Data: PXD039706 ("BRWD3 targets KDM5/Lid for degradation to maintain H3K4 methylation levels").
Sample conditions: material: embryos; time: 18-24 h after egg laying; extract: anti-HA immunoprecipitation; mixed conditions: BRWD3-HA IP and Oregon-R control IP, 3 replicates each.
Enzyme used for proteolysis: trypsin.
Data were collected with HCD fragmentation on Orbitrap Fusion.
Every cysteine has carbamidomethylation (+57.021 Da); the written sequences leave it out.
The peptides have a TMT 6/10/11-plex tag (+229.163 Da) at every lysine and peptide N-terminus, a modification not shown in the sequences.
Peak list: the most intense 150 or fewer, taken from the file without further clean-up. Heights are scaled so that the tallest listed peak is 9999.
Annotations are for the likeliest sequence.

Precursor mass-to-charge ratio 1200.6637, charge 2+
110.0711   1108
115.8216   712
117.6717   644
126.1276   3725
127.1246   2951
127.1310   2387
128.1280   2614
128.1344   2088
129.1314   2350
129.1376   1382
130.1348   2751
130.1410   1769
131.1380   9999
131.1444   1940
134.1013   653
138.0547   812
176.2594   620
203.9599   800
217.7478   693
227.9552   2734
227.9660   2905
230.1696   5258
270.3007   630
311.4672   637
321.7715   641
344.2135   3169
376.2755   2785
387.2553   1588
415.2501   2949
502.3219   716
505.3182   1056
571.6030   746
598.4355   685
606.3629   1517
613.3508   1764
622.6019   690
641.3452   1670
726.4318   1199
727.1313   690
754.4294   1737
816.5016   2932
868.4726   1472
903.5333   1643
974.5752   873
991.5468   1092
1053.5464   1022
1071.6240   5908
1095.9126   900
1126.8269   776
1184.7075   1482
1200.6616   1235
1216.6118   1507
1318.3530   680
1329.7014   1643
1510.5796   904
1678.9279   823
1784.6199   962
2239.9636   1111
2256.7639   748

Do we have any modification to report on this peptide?
Negative.

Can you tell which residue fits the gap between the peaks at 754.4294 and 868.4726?
The observed gap, 114.0432, agrees with the residue mass of asparagine (N), 114.0429.

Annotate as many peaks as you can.
376.2755 y1 +K, 505.3182 y2 +E, 606.3629 y3 +T, 816.5016 y5 +PL, 903.5333 y6 +S, 974.5752 y7 +A, 1071.6240 y8 +P, 1184.7075 y9 +L, 344.2135 b1 +N, 415.2501 b2 +A, 641.3452 b4 +PE, 754.4294 b5 +I, 868.4726 b6 +N, 1053.5464 b8 +AN, 1216.6118 b9 +Y, 1329.7014 b10 +L, 387.2553 a2, 613.3508 a4, 726.4318 a5, 1200.6616 prec++, 230.1696 intact tag, 126.1276 reporter, 127.1246 reporter, 127.1310 reporter, 128.1280 reporter, 128.1344 reporter, 129.1314 reporter, 129.1376 reporter, 130.1348 reporter, 130.1410 reporter, 131.1380 reporter, 131.1444 reporter

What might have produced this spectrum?
  NAPEINANYLPASPLTEK [high, 99%]